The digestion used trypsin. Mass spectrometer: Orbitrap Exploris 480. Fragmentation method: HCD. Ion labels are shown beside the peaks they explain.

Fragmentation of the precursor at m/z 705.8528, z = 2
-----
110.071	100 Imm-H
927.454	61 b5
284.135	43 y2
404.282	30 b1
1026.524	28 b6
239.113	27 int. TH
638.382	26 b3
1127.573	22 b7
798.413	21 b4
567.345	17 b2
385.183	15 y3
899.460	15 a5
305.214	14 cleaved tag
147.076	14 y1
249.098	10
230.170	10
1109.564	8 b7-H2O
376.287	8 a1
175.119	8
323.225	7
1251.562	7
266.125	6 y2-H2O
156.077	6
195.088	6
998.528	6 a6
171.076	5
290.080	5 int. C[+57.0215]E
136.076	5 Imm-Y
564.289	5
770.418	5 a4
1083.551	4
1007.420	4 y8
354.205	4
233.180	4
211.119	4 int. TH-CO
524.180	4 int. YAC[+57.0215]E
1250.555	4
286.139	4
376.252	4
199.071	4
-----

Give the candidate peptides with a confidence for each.
#1 [+304.2071]-VYAC[+57.0215]EVTHQ (0.99)

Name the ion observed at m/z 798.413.
The identity of the m/z 798.413 peak is b4: the first 4 residues (VYAC), charge 1+.